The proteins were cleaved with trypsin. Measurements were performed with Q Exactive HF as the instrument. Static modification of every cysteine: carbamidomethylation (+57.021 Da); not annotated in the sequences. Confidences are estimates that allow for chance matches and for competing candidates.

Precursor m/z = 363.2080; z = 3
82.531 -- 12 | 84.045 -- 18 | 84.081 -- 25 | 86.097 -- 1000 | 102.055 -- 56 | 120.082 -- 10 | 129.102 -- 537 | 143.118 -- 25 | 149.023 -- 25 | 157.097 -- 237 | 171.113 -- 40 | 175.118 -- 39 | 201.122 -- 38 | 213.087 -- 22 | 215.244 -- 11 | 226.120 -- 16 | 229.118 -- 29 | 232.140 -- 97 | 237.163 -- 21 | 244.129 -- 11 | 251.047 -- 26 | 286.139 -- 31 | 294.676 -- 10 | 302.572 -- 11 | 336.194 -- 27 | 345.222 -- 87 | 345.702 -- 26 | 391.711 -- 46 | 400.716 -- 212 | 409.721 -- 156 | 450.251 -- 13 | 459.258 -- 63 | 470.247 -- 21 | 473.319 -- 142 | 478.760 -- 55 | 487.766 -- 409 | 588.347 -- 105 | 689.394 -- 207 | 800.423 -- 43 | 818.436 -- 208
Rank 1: IGVETDKIGR
Assignment confidence: moderate
Alternatives: IGVETDKLGR [very low]
These differ only by I and L, which have the same mass.
What each peak is (top candidate):
82.531 -- 12 <none> | 84.045 -- 18 <immonium E-H2O> | 84.081 -- 25 <immonium K-NH3> | 86.097 -- 1000 <immonium L/I> | 102.055 -- 56 <immonium E> | 120.082 -- 10 <none> | 129.102 -- 537 <int. GV-CO> | 143.118 -- 25 <a2> | 149.023 -- 25 <none> | 157.097 -- 237 <int. GV> | 171.113 -- 40 <b2> | 175.118 -- 39 <y1> | 201.122 -- 38 <int. VE-CO> | 213.087 -- 22 <none> | 215.244 -- 11 <none> | 226.120 -- 16 <none> | 229.118 -- 29 <int. VE> | 232.140 -- 97 <y2> | 237.163 -- 21 <y4^2> | 244.129 -- 11 <int. DK> | 251.047 -- 26 <none> | 286.139 -- 31 <int. GVE> | 294.676 -- 10 <y5^2> | 302.572 -- 11 <none> | 336.194 -- 27 <y6-H2O^2> | 345.222 -- 87 <y3> | 345.702 -- 26 <none> | 391.711 -- 46 <none> | 400.716 -- 212 <y7-H2O^2> | 409.721 -- 156 <y7^2> | 450.251 -- 13 <y8-H2O^2> | 459.258 -- 63 <y8^2> | 470.247 -- 21 <none> | 473.319 -- 142 <y4> | 478.760 -- 55 <y9-H2O^2> | 487.766 -- 409 <y9^2> | 588.347 -- 105 <y5> | 689.394 -- 207 <y6> | 800.423 -- 43 <y7-H2O> | 818.436 -- 208 <y7>